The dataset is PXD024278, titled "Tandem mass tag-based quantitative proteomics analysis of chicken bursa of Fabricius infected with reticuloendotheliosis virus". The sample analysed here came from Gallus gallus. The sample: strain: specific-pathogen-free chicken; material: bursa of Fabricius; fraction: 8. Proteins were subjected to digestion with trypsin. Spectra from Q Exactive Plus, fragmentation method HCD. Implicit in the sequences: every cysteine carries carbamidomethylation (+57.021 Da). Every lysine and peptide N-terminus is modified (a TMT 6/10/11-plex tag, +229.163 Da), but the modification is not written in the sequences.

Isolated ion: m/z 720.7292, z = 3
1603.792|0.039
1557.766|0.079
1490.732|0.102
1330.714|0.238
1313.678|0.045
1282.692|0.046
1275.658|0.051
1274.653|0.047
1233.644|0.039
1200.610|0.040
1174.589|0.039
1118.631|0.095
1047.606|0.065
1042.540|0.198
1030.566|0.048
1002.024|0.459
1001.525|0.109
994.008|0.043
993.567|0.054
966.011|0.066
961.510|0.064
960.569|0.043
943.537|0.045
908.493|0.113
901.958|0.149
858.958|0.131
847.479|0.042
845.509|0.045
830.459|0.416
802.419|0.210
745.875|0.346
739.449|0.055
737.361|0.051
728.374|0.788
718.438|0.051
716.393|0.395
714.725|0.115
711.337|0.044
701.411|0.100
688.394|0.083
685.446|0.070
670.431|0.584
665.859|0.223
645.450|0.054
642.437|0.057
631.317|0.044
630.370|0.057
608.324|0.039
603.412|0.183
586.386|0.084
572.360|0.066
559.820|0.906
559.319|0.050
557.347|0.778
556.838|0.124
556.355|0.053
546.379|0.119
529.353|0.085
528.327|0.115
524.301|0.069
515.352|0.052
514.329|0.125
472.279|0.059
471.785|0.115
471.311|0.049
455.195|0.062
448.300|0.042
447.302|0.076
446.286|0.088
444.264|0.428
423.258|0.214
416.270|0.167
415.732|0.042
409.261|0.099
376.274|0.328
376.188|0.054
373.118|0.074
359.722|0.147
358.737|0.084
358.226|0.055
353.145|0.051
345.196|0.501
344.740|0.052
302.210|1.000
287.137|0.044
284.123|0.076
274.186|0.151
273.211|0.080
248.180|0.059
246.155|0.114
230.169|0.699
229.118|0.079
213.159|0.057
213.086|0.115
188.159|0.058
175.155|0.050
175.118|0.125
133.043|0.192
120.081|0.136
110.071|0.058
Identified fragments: 376.274: y1+ | 603.412: y3+ | 302.210: y3++ | 718.438: y4+ | 359.722: y4++ | 847.479: y5+ | 960.569: y6+ | 524.301: y7++ | 1118.631: y8+ | 559.820: y8++ | 1330.714: y10+ | 665.859: y10++ | 1490.732: y11+ | 745.875: y11++ | 802.419: y12++ | 858.958: y13++ | 908.493: y14++ | 345.196: b1+ | 444.264: b2+ | 557.347: b3+ | 670.431: b4+ | 830.459: b5+ | 1042.540: b7+ | 1200.610: b9+ | 1557.766: b12+ | 515.352: y2-NH3+ | 586.386: y3-NH3+ | 701.411: y4-NH3+ | 415.732: y5-NH3++ | 943.537: y6-NH3+ | 471.785: y6-H2O++ | 1030.566: y7-NH3+ | 608.324: y9-H2O++ | 737.361: y11-NH3++ | 416.270: a2+ | 529.353: a3+ | 642.437: a4+ | 714.725: p-H2O+++ | 213.086: internal PD | 213.159: internal VL | 284.123: internal PDA | 373.118: internal CPD | 133.043: imm. C(cam) | 230.169: intact tag
Peptide candidates:
- DVLICPDASLEDARK | 99%
PTMs: only the fixed ones; Chemical formula: C87[13C]8H160N22[15N]2O30S; Calculated monoisotopic mass: 2159.1662 Da; Error: -0.2 ppm; Bonds covered: 12 of 14; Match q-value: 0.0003; Residues the ladder does not order: P6-D7, A13-R14